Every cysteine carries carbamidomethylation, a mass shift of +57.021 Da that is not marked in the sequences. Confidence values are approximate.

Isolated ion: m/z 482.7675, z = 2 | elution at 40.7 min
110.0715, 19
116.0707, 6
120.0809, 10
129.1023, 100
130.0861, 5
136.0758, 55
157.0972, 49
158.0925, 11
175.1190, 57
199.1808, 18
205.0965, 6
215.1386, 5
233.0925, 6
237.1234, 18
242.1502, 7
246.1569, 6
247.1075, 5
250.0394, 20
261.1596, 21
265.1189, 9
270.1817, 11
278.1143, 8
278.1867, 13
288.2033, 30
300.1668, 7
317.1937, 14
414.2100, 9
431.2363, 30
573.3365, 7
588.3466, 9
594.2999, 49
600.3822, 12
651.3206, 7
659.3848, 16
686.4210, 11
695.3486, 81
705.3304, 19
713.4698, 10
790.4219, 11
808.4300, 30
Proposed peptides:
1. [Carbamyl]-LLTYNAAR (confidence 0.99)
Formula: C42H69N13O13
Intensity explained: 68%
Source protein: Short/branched chain specific acyl-CoA dehydrogenase, mitochondrial (ACADSB, P45954)
Residues: 348-355
Protein's organism: Homo sapiens
Order not fixed by the main ion series: none
Matched peaks: a1 129.1023 | imm Y 136.0758 | b1 157.0972 | y1-NH3 158.0925 | y1 175.1190 | internal LT 215.1386 | internal TY-CO 237.1234 | y2 246.1569 | internal TY-H2O 247.1075 | internal TY 265.1189 | b2 270.1817 | internal YN 278.1143 | y3-NH3 300.1668 | y3 317.1937 | y4-NH3 414.2100 | y4 431.2363 | y5 594.2999 | y6 695.3486 | y7 808.4300

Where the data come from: Sample source (organism): Homo sapiens. Experimental condition: clinical group: histologically normal; time: adult; material: CD4+ T cells; extract: basic reversed-phase peptide fractionation; method: basic reversed-phase fractionation, LTQ Orbitrap Velos; fraction: 23. Proteolysis was carried out with trypsin. Fragmentation used: HCD.